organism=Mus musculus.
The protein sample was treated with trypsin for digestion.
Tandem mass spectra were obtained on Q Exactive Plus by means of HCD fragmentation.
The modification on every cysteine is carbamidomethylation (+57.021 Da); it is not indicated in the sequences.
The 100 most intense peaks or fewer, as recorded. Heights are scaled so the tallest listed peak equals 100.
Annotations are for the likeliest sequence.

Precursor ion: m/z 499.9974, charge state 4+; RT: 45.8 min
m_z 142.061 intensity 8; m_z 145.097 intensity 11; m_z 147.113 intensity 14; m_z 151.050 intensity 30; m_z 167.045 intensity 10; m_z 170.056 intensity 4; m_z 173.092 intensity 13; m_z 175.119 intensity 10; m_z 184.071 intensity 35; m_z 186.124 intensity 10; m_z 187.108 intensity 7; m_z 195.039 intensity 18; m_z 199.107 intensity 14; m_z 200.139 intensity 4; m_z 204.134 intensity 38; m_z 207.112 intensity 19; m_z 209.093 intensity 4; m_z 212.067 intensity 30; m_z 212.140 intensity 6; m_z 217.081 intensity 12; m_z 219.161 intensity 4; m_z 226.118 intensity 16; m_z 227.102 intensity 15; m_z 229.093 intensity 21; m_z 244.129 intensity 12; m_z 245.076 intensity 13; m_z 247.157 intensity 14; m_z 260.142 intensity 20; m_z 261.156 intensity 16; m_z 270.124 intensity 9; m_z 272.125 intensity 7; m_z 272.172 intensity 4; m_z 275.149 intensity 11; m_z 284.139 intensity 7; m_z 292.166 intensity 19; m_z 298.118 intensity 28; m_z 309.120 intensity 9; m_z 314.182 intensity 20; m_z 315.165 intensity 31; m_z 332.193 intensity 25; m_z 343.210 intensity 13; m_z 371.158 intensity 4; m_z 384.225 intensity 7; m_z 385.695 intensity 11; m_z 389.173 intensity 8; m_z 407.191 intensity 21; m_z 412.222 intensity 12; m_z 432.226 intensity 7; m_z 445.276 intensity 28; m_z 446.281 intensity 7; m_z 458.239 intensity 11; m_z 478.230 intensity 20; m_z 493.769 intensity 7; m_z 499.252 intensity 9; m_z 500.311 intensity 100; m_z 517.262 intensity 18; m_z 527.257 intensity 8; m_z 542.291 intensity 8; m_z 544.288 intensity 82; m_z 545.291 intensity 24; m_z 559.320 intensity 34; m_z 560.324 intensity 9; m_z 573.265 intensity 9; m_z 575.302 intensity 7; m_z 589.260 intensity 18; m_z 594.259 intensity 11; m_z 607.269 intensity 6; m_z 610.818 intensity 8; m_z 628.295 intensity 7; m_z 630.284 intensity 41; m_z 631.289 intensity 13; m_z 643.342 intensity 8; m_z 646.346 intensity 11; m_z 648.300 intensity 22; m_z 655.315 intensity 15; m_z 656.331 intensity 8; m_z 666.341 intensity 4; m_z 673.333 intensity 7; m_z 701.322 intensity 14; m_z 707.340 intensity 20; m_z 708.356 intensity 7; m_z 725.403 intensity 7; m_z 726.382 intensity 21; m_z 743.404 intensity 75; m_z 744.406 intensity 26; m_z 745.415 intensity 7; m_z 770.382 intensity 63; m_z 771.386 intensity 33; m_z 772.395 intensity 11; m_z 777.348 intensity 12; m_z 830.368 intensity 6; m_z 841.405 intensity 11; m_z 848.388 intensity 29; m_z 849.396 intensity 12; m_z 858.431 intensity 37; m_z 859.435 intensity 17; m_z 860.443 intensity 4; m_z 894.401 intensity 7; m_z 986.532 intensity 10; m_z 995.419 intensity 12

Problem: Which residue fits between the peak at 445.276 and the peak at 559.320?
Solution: The spacing comes out at 114.044. That corresponds to asparagine (N), residue mass 114.043.

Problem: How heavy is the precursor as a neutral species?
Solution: By the relation M = (m/z − 1.00728) × 4, M is 1995.960 Da.

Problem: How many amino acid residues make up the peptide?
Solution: 18 residues in total.

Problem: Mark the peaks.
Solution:
| m/z | ion |
|---|---|
| 147.113 | y1 |
| 186.124 | y2-H2O |
| 187.108 | y2-NH3 |
| 204.134 | y2 |
| 260.142 | b2 |
| 314.182 | y3-H2O |
| 315.165 | y3-NH3 |
| 332.193 | y3 |
| 389.173 | b7++ |
| 407.191 | internal YKD |
| 412.222 | internal PSNL |
| 432.226 | b4 |
| 445.276 | y4 |
| 446.281 | y4 isotope |
| 478.230 | internal AYKD |
| 493.769 | y9++ |
| 542.291 | y5-NH3 |
| 559.320 | y5 |
| 560.324 | y5 isotope |
| 575.302 | y10++ |
| 610.818 | y11++ |
| 630.284 | b6-H2O |
| 631.289 | b6-H2O isotope |
| 646.346 | y6 |
| 648.300 | b6 |
| 666.341 | y12-H2O++ |
| 725.403 | y7-H2O |
| 726.382 | y7-NH3 |
| 743.404 | y7 |
| 744.406 | y7 isotope |
| 745.415 | y7 2nd isotope |
| 777.348 | b7 |
| 830.368 | b8-H2O |
| 841.405 | y8-NH3 |
| 848.388 | b8 |
| 849.396 | b8 isotope |
| 858.431 | y8 |
| 859.435 | y8 isotope |
| 860.443 | y8 2nd isotope |
| 986.532 | y9 |

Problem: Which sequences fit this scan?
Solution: MKTATDEAYKDPSNLQGK
Certainty: 0.99

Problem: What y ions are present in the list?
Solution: y1, y2, y3, y4, y5, y6, y7, y8, y9, y10 and y11.

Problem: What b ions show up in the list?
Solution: b2, b4, b6, b7 and b8.

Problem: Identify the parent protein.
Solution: Spectrin alpha chain, non-erythrocytic 1 (Sptan1, P16546), residues 593 to 610.